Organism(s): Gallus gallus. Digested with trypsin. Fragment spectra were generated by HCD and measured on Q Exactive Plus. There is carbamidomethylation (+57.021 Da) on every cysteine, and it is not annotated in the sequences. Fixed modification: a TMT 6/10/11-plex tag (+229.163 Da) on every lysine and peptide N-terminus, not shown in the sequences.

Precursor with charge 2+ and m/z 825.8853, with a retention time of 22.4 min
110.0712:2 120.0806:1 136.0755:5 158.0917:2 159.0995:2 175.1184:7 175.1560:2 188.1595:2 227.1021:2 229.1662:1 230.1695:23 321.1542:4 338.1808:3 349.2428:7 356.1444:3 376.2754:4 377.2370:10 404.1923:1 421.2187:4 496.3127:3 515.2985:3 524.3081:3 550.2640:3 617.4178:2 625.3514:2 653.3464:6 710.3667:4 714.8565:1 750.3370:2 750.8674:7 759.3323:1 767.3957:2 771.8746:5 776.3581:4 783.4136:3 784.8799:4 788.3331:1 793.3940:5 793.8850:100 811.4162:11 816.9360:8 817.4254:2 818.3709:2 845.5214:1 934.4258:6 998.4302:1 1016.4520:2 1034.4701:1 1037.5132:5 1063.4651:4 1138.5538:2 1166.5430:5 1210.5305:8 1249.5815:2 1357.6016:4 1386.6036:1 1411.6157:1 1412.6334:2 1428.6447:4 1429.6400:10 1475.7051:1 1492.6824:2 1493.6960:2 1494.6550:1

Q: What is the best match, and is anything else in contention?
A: FFEGTPEEM[Oxidation]YR
Confidence in the match: confident

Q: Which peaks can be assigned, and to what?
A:
175.1184  y(1)
338.1808  y(2)
998.4302  y(8)
377.2370  b(1)
524.3081  b(2)
653.3464  b(3)
710.3667  b(4)
811.4162  b(5)
1037.5132  b(7)
1166.5430  b(8)
158.0917  y(1)-NH3
321.1542  y(2)-NH3
421.2187  y(3)-CH4SO
550.2640  y(4)-CH4SO
776.3581  y(6)-CH4SO
934.4258  y(8)-CH4SO
1063.4651  y(9)-CH4SO
1210.5305  y(10)-CH4SO
1249.5815  b(9)-CH4SO
349.2428  a(1)
496.3127  a(2)
625.3514  a(3)
1138.5538  a(8)
793.8850  p-CH4SO^2
356.1444  int(PEE)
120.0806  imm F
136.0755  imm Y
230.1695  cleaved tag

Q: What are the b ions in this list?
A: b1, b2, b3, b4, b5, b7 and b8.

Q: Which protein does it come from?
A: Hydroxyacylglutathione hydrolase, mitochondrial (HAGH, Q5ZI23), residues 194 to 204.

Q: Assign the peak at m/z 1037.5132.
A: m/z 1037.5132 is b(7): the first 7 residues (FFEGTPE), charge 1+.

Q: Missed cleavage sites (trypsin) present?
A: Zero.